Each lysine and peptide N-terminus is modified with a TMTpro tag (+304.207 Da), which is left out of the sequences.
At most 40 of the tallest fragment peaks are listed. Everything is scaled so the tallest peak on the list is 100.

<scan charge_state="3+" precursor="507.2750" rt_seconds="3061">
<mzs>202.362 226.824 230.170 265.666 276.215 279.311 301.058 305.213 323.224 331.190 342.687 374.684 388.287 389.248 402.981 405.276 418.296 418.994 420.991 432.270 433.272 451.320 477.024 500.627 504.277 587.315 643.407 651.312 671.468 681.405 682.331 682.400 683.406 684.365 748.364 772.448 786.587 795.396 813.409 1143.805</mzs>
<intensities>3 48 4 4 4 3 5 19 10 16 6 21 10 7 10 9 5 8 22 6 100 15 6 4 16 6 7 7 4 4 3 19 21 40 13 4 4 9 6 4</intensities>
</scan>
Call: QPLEPM[Oxidation]DITR
Confidence in the match: secure, 99%
Modified residues: oxidation on M6
Theoretical neutral mass: 1518.8037 Da
Share of listed intensity explained: 51%
Fragment matches: y3 (389.248), y4 (504.277), y5 (651.312), y6 (748.364), y6^2 (374.684), b1 (433.272), b3 (643.407), b4 (772.448), y5-64 (587.315), y6-64 (684.365), y6-64^2 (342.687), y7-64 (813.409), a1 (405.276), cleaved tag (305.213)

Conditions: Enzyme used for proteolysis: trypsin. Mass spectrometer: Orbitrap Fusion Lumos.